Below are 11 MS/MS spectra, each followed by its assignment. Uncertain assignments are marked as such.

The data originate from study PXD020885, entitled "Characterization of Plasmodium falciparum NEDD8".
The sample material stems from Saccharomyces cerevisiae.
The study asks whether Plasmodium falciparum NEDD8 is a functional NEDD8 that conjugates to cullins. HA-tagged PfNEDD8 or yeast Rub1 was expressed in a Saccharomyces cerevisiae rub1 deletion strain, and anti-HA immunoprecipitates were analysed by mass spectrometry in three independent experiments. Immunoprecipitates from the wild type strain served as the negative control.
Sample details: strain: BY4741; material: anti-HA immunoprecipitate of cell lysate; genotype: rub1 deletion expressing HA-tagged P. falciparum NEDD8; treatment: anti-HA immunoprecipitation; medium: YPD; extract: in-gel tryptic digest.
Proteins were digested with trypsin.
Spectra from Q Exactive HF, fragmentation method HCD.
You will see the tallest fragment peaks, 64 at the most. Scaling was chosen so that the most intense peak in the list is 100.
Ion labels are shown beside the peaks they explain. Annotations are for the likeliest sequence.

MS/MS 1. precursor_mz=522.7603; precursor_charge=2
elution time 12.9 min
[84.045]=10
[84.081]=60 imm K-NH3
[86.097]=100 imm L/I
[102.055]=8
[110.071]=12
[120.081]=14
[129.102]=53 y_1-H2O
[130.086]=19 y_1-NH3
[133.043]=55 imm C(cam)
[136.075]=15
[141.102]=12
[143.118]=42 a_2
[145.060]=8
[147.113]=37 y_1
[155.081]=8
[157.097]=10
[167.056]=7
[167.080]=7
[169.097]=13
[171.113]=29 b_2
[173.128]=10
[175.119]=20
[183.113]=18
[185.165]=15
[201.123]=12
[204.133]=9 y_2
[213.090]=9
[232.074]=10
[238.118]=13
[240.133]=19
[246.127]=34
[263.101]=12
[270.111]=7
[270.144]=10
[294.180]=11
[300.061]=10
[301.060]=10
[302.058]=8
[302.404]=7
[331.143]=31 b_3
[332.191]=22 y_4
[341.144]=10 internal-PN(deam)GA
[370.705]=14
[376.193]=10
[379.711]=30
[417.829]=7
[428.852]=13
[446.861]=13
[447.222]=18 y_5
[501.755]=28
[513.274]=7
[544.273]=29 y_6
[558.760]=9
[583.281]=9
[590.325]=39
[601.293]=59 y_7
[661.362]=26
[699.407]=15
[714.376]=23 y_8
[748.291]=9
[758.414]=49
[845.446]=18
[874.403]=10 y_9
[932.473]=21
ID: VAC(cam)LGPN(deam)GAGK
Est. probability: 0.98

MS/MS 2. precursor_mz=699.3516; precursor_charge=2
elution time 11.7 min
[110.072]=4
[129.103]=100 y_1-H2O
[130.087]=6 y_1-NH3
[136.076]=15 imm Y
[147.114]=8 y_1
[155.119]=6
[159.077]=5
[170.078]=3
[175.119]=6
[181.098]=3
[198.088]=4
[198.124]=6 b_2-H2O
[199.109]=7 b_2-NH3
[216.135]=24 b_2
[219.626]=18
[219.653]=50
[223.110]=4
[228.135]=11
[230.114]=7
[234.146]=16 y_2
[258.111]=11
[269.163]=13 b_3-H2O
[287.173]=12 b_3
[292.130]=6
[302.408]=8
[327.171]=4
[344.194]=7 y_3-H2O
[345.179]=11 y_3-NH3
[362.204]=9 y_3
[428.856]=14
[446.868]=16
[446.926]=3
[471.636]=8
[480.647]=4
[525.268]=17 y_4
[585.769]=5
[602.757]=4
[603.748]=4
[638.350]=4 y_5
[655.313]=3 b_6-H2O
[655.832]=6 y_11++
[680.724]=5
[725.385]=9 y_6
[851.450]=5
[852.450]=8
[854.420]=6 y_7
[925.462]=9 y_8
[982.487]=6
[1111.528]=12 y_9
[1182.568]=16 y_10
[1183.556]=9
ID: SKAE(cam)AESLYQSK
Est. probability: 0.65
Also possible: SKAEAE(cam)SLYQSK, probability 0.10
The site of the modification is ambiguous.

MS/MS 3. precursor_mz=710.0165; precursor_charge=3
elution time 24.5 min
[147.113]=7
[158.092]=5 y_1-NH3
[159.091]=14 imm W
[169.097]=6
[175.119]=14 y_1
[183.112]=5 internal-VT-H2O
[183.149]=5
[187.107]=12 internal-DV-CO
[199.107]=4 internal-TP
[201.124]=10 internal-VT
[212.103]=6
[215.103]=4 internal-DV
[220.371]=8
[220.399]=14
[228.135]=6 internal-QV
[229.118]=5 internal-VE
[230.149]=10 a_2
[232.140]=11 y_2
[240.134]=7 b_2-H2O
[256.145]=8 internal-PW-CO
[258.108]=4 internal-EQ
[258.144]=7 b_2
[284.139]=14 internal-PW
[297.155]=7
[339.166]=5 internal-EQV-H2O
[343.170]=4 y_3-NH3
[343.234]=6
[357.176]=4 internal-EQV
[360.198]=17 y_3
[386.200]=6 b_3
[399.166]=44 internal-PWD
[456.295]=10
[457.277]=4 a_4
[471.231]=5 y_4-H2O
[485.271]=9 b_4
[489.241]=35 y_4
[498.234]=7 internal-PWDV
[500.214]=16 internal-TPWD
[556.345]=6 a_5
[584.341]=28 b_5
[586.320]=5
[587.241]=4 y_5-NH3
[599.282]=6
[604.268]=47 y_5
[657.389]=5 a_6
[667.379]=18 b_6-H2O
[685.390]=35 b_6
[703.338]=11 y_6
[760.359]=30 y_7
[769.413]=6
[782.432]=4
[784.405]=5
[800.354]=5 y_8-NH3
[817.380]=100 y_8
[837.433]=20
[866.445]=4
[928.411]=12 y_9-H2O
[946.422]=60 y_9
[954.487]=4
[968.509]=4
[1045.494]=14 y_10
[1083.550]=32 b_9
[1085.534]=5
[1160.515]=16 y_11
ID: KEQVVTPWDVEGGVDEQGR
Est. probability: 0.99

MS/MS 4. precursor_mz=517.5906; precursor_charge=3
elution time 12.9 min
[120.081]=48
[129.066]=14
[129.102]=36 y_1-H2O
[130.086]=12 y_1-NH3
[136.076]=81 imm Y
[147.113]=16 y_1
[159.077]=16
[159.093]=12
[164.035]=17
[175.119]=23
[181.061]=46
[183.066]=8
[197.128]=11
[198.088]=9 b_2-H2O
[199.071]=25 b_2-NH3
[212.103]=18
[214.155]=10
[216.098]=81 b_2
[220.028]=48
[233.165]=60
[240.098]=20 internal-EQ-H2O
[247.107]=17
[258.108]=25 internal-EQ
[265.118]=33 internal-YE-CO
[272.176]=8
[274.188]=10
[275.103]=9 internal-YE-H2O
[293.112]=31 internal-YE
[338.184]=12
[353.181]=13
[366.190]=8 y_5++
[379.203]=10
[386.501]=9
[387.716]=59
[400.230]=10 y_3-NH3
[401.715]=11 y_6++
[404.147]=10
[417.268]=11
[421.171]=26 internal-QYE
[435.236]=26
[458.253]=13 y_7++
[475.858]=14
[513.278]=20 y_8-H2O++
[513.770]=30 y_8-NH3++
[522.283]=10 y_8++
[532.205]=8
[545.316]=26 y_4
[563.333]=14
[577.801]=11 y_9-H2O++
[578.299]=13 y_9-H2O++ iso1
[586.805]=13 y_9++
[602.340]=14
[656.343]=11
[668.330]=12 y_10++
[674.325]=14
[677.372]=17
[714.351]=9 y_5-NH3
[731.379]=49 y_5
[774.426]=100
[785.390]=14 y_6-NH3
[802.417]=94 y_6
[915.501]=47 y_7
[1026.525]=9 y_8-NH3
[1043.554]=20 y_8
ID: SQYEQLAE(cam)QNRK
Est. probability: 0.75

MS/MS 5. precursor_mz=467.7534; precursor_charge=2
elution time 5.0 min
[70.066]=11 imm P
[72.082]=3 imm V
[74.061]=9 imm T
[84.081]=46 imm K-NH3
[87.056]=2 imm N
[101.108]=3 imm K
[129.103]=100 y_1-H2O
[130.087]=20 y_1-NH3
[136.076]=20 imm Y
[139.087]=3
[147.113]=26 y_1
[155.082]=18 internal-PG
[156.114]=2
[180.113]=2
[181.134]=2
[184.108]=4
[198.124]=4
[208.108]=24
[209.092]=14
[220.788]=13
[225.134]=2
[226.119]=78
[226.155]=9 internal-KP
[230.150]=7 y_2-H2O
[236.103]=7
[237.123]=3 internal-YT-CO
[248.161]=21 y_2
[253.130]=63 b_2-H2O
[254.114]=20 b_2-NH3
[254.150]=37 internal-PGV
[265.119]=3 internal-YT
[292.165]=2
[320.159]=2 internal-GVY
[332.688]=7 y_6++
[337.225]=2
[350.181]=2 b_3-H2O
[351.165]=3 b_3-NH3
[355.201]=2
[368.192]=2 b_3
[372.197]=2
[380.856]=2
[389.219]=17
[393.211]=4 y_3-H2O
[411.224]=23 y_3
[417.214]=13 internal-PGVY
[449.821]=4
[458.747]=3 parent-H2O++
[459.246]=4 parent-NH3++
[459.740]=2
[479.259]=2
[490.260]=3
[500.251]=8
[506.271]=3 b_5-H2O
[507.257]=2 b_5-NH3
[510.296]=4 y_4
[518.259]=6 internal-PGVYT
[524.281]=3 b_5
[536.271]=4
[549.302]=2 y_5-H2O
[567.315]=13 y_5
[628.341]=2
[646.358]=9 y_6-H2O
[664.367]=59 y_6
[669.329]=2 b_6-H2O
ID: (fo)-NKPGVYTK
Est. probability: 0.90

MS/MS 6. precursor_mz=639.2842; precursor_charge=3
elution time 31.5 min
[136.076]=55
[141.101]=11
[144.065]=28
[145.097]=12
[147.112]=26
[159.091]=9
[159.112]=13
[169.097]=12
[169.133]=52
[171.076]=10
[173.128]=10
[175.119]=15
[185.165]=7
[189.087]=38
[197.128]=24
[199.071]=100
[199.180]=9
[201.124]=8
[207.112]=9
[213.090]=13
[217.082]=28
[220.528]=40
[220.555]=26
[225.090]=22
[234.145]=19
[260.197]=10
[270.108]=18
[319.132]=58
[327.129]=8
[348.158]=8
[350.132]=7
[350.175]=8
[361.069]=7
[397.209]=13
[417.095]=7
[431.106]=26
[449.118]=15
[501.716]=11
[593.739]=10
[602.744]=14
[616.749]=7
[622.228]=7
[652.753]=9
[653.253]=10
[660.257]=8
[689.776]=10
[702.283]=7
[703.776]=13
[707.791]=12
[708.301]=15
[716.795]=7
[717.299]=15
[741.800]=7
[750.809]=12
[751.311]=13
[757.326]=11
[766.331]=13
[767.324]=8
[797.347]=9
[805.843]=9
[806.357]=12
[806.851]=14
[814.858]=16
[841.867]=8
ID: not identified

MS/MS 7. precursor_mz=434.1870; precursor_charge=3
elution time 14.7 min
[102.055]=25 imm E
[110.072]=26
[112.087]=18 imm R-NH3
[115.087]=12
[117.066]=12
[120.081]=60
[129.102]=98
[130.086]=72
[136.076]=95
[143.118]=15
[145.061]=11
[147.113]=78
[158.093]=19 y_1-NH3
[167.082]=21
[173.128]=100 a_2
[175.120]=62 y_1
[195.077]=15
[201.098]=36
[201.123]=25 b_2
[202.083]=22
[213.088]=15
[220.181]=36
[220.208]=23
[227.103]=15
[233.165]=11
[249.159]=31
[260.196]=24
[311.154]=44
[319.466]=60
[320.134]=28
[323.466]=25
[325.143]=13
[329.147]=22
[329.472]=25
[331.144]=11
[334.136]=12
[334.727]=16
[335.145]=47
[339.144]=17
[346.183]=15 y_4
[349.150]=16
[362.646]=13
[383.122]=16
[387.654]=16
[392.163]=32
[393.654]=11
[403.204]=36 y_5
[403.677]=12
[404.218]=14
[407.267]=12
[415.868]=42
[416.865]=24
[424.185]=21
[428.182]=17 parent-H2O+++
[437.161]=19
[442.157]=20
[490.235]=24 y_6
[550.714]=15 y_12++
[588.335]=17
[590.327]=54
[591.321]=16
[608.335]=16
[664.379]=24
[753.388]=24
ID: SLLEGEGSSGGGGR, carrying a potassium ion in place of a proton (+37.956 Da) at an undetermined site
Est. probability: 0.40

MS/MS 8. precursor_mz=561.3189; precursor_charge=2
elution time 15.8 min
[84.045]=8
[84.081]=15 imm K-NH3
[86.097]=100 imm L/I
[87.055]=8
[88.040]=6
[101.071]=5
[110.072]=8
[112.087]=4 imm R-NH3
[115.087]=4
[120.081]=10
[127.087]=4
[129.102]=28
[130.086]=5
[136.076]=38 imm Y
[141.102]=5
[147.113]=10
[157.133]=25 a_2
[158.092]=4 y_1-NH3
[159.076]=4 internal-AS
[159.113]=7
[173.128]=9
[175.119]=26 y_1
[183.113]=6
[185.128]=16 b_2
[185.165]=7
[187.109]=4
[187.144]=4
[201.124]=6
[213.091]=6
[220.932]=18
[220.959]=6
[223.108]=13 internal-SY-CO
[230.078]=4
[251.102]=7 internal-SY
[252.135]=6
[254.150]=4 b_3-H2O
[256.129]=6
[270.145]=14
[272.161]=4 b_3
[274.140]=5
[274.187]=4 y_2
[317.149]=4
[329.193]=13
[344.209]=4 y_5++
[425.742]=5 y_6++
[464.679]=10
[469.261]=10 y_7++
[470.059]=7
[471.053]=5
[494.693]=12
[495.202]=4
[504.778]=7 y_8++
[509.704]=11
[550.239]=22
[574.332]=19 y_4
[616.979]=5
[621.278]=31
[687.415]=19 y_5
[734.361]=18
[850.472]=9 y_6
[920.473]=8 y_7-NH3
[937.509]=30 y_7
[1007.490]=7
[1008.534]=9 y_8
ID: LASYLD(cam)KVR
Est. probability: 0.60
Also possible: LASYLDK(cam)VR, probability 0.10
The site of the modification is ambiguous.

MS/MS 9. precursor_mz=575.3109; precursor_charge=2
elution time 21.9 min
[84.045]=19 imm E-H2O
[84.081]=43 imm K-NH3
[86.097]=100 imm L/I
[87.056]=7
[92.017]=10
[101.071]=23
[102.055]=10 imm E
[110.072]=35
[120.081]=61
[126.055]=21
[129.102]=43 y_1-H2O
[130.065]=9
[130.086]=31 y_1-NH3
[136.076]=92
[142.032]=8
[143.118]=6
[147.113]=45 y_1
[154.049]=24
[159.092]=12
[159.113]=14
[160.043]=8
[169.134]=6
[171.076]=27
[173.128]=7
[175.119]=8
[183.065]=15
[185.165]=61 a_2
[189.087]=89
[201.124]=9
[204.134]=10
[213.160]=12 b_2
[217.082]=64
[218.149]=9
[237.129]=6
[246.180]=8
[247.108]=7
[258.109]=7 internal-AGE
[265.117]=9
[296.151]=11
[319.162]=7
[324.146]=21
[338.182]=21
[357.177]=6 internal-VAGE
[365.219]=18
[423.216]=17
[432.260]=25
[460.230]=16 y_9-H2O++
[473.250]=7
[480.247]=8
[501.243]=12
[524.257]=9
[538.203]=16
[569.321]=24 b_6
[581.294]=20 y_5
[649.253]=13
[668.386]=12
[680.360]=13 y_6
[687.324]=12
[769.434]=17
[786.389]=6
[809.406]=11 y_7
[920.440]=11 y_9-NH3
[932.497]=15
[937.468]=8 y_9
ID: IVAGEVPDSLK, carrying a sodium ion in place of a proton (+21.982 Da) at an undetermined site
Est. probability: 0.85

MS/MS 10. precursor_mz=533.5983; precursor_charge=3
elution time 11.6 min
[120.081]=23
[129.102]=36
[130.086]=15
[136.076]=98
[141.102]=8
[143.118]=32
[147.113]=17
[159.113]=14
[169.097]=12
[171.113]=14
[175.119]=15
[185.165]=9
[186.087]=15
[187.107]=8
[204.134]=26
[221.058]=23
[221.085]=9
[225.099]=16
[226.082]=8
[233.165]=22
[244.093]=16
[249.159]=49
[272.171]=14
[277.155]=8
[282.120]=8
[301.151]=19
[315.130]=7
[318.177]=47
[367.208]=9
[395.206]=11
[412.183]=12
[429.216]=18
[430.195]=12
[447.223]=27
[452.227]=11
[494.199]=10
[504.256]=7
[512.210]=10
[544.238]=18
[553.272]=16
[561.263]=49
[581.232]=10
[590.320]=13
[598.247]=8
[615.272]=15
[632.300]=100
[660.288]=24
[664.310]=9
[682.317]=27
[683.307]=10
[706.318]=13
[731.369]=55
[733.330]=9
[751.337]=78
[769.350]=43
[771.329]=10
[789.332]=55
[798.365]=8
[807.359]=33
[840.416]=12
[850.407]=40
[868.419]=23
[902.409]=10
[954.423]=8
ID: no reliable match

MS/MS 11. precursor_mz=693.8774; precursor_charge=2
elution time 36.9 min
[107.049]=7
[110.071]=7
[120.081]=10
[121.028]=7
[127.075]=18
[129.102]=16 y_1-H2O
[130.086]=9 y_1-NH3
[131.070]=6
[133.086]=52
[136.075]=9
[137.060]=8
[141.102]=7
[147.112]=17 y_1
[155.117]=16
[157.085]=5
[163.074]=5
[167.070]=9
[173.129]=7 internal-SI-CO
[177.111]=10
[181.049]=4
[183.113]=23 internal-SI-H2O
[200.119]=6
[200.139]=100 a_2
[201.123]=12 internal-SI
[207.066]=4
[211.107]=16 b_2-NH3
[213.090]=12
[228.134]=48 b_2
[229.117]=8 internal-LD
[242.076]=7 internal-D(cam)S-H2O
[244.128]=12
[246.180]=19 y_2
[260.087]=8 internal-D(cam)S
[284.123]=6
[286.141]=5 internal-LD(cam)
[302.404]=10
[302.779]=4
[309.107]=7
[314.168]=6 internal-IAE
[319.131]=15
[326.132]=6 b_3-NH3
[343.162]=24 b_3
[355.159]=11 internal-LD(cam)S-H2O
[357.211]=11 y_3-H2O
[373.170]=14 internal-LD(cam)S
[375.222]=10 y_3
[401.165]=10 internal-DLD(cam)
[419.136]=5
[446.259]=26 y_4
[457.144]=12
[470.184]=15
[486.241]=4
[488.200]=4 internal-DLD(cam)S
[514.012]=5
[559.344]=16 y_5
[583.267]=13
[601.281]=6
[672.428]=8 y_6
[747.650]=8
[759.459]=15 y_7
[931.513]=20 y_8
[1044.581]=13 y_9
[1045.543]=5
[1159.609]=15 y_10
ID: NLDLD(cam)SIIAEVK
Est. probability: 0.90